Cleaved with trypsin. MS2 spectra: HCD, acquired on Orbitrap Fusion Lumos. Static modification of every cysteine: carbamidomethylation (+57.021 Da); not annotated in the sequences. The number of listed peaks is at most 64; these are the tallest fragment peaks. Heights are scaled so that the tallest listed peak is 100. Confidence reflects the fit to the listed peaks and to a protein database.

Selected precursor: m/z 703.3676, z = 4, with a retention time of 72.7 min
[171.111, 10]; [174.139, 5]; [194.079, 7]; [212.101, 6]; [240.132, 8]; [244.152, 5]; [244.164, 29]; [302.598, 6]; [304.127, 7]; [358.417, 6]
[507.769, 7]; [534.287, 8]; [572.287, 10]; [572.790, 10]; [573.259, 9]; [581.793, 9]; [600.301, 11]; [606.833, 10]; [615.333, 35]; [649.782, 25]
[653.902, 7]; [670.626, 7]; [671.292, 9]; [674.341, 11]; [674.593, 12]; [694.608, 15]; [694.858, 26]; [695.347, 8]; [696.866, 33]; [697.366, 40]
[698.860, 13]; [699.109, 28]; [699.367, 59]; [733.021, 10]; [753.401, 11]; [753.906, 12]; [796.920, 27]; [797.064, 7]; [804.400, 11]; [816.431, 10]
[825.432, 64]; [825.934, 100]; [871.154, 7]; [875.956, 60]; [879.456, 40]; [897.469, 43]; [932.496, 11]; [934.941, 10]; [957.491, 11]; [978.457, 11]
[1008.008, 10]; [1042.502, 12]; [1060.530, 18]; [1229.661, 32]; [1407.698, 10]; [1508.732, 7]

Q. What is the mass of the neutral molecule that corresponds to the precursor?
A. With 1.00728 as the proton mass, (m/z − 1.00728) × 4 = 2809.441 Da.

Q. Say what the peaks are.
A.
- 244.164: y2
- 804.400: y6
- 932.496: y7
- 1229.661: y10
- 615.333: y10++
- 696.866: y11++
- 753.401: y12++
- 796.920: y13++
- 825.432: y14++
- 875.956: y15++
- 957.491: y16++
- 1008.008: y17++
- 699.367: b6
- 897.469: b8
- 1060.530: b9
- 507.769: y8-NH3++
- 816.431: y14-H2O++
- 879.456: b8-H2O
- 698.860: p-H2O++++
- 699.109: p-NH3++++
- 600.301: internal PIM[Oxidation]EL
- 697.366: y11++ 13C
- 753.906: y12++ 13C
- 825.934: y14++ 13C

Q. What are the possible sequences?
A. VPIM[Oxidation]ELPTYTGSIYPTVKPYHYPK
Probability correct: 99%